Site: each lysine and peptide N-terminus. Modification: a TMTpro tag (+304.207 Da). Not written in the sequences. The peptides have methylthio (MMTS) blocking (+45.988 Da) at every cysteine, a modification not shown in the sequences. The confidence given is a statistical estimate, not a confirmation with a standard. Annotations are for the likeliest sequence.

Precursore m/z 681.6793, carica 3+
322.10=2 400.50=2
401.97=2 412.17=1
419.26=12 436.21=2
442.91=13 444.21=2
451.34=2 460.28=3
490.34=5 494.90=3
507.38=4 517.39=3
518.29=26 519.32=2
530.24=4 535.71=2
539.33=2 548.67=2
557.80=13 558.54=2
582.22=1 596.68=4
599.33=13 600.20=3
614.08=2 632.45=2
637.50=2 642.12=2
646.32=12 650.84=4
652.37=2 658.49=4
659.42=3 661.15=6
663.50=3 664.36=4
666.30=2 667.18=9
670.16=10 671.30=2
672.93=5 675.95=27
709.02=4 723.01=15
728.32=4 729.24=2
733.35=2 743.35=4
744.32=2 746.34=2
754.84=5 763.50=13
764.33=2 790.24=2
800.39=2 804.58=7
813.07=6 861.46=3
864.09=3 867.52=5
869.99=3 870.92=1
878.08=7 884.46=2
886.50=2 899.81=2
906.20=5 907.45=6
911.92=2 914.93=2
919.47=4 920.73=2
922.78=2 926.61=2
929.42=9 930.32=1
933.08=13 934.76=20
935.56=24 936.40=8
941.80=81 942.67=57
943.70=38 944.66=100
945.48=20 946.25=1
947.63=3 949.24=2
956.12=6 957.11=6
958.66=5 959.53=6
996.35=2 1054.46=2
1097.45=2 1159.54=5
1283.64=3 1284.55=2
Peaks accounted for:
m/z 675.95: precursor-H2O 3+
m/z 518.29: b2
m/z 934.76: b13 2+
m/z 723.01: b10 2+
m/z 442.91: y6 2+
m/z 599.33: y4
m/z 557.80: y8 2+
m/z 763.50: y12 2+
m/z 419.26: b1
m/z 929.42: b6
m/z 878.08: b12 2+
m/z 813.07: y13 2+
m/z 490.34: a2
m/z 1159.54: b8
m/z 728.32: y5
m/z 650.84: y10 2+
m/z 743.35: b4
m/z 658.49: b9 2+
m/z 600.20: y4 iso1
m/z 436.21: y3
m/z 884.46: y6
m/z 800.39: b5
m/z 744.32: b4 iso1
m/z 519.32: b2 iso1
m/z 930.32: b6 iso1
Best match: NVPQGETEREYFNR 99%
Precursor mass error: +0.9 ppm | Explained intensity: 28% | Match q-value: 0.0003 | Protein match: E3 ubiquitin-protein ligase RBBP6 (RBBP6, Q7Z6E9) | Residues: 785-798 | Taxon: Homo sapiens | Measured neutral mass: 2042.016 Da | Residues the ladder does not order: P3-Q4, T7-E8

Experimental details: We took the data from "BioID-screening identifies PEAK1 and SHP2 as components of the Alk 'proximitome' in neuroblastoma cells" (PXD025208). The origin of the sample is Homo sapiens. The study used BioID proximity labelling to identify proteins near the receptor tyrosine kinase ALK in neuroblastoma cells. Cells expressing inducible ALK-BirA* fusions were stimulated with ALKAL ligands with or without the ALK inhibitor lorlatinib. Biotinylated proteins were pulled down and quantified by TMT multiplexing. Recorded for this sample: strain: neuroblastoma cell line expressing inducible ALK-BirA*; material: cells; extract: streptavidin pull-down of biotinylated proteins. Protease: trypsin. Acquired on Orbitrap Fusion Lumos with CID. The fragment scans are low resolution (about ±0.5 m/z).